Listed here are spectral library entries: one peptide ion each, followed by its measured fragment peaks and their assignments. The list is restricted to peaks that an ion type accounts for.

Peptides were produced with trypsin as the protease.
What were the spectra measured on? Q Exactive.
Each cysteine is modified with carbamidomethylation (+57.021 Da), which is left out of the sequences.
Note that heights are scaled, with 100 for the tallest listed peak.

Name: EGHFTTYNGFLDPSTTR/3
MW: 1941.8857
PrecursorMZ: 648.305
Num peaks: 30
102.055 1 a(1)
110.072 9 H immonium
112.087 1 R-NH3 immonium
120.081 51 F immonium
136.076 40 Y immonium
157.098 1 PS-CO internal
175.120 7 y(1)
185.092 3 PS internal
201.124 3 LD-CO internal
229.119 1 LD internal
259.141 2 y(2)-NH3
306.120 5 b(3)-H2O
324.129 10 b(3)
377.217 1 y(3)
443.204 3 a(4)
453.189 2 b(4)-H2O
464.248 6 y(4)
471.200 4 b(4)
543.292 2 y(5)-H2O
544.274 4 y(5)-NH3
554.233 2 b(5)-H2O
561.301 100 y(5)
572.248 3 b(5)
655.286 2 b(6)-H2O
673.294 2 b(6)
676.329 9 y(6)
789.411 7 y(7)
818.349 1 b(7)-H2O
989.409 3 b(9)-H2O
1007.413 10 b(9)
Reliability: firm, 99%

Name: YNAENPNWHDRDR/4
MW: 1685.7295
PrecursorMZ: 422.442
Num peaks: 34
102.054 7 E immonium
110.072 12 H immonium
112.088 5 R-NH3 immonium
136.076 100 Y immonium
159.092 10 W immonium
173.092 5 AE-CO internal
175.120 33 y(1)
184.108 3 NP-CO internal
186.088 4 NA internal
201.087 4 AE internal
212.103 10 NP internal
223.627 3 y(3)^2+
250.119 3 a(2)
261.088 5 b(2)-NH3
272.135 9 y(2)-H2O
278.115 14 b(2)
290.147 4 y(2)
315.131 3 NAE internal
341.158 5 y(5)-NH3^2+
349.150 3 b(3)
365.842 4 y(8)^3+
428.239 6 y(3)-H2O
429.227 3 y(3)-NH3
539.748 2 y(8)-NH3^2+
544.251 11 y(4)-NH3
561.276 88 y(4)
681.305 5 y(5)-NH3
698.333 10 y(5)
867.386 4 y(6)-NH3
884.413 22 y(6)
981.422 13 y(7)-NH3
998.457 23 y(7)
1095.512 35 y(8)
1209.546 7 y(9)
Reliability: firm, 99%

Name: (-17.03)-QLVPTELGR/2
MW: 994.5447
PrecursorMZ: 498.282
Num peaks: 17
102.056 3 E immonium
158.092 9 y(1)-NH3
171.113 20 LG internal
175.119 27 y(1)
181.097 10 PT-H2O internal
197.128 6 a(2)
199.108 8 PT internal
207.113 21 b(2)-H2O
215.115 3 y(2)-NH3
225.124 4 b(2)
232.141 6 y(2)
328.195 3 y(3)-NH3
345.225 16 y(3)
474.268 32 y(4)
575.317 76 y(5)
654.360 5 y(6)-H2O
672.368 100 y(6)
Reliability: firm, 99%